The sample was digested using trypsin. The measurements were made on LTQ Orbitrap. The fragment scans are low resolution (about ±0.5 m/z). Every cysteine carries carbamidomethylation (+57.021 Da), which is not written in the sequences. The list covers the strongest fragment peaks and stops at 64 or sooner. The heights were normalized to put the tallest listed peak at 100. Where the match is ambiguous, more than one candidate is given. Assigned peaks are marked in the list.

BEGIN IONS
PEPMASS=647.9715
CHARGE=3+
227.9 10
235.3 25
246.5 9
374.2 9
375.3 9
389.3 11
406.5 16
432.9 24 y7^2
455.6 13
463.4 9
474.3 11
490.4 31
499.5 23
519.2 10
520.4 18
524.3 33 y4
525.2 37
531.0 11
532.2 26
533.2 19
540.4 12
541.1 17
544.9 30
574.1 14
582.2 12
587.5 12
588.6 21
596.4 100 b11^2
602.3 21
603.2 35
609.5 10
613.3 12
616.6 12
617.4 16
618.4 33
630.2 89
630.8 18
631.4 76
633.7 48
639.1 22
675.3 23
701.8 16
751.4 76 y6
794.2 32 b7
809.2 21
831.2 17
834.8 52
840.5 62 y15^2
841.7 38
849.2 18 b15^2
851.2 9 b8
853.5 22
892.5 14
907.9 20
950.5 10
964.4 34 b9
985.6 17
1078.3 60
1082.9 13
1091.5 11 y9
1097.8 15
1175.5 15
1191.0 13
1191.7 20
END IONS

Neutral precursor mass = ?
1940.893 Da, i.e. (m/z − 1.00728) × 3.

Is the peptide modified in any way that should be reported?
No modification to report.

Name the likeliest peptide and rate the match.
DFGEESEGLNIVQDYVK
Confidence in the match: 0.99

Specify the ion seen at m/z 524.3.
The annotation at m/z 524.3 is y4, which stands for the last 4 residues (DYVK), charge 1+.

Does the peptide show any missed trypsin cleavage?
None present.

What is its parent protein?
40S ribosomal protein S12 (OSJNBa0016A21.128-2, Q0D7N0), residues 120 to 136.

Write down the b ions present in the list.
b7, b8, b9, b11 and b15.